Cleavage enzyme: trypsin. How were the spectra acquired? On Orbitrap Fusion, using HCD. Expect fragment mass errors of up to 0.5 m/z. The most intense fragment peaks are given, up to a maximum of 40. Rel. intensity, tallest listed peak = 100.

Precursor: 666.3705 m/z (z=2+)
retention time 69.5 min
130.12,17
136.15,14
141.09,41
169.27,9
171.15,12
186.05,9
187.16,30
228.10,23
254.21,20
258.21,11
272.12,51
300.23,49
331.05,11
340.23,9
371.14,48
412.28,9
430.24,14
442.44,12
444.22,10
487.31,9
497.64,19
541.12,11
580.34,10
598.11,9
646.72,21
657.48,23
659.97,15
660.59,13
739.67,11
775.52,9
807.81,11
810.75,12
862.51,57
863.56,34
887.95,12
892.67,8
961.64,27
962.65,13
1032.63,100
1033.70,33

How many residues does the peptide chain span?
It has 12 residues.

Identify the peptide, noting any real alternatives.
LWAVSETLTGVR
Conf.: confident, 99%

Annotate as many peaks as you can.
y7 at 775.52 | y8 at 862.51 | y9 at 961.64 | y10 at 1032.63 | b2 at 300.23 | b3 at 371.14 | a2 at 272.12 | precursor-H2O++ at 657.48 | y8 isotope at 863.56 | y9 isotope at 962.65 | y10 isotope at 1033.70

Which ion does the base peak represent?
You are looking at y10 at m/z 1032.63, which corresponds to the last 10 residues (AVSETLTGVR), charge 1+.

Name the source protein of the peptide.
SDR family oxidoreductase (KEC54_20445, A0A2N9AN09), residues 292 to 303 (other genes whose proteins hold it: 1).

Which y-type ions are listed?
y7, y8, y9 and y10.

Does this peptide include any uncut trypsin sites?
Zero missed sites.